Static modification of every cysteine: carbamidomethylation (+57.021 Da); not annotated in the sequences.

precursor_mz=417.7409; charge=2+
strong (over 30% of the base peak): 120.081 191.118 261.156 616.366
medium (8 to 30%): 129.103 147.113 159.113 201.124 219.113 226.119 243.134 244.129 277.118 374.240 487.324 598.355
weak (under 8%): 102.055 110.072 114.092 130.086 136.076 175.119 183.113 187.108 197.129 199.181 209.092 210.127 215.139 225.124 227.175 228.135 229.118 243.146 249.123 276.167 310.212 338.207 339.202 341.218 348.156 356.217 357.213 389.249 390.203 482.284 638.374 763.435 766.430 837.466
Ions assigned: y1+ 147.113, y2+ 261.156, y3+ 374.240, y4+ 487.324, y5+ 616.366, y6+ 763.435, b2+ 219.113, b3+ 348.156, y1-H2O+ 129.103, y1-NH3+ 130.086, y2-H2O+ 243.146, y2-NH3+ 244.129, y3-NH3+ 357.213, y5-H2O+ 598.355, a2+ 191.118, int(LI-CO) 199.181, int(EL-CO) 215.139, int(EL-H2O) 225.124, int(LI) 227.175, int(IN) 228.135, int(EL) 243.134, int(FE-CO) 249.123, int(FE) 277.118, int(ELI-H2O) 338.207, int(LIN) 341.218, int(ELI) 356.217, int(FEL) 390.203, immonium E 102.055, immonium F 120.081
Sequence: AFELINK
Confidence in the match: 99%
Next best: n/a
Monoisotopic mass: 833.4647 Da
Mass error: +3.0 ppm
Cleavages seen: 6 of 6
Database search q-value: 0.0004
Neutral mass: 833.467 Da
Order not shown by the fragments: none

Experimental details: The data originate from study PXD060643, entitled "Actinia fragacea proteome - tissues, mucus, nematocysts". This one is from Actinia fragacea. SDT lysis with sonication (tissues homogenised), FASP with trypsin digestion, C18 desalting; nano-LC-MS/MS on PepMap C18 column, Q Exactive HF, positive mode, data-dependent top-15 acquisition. Proteins were digested with trypsin. Fragmentation: HCD; instrument: Q Exactive HF.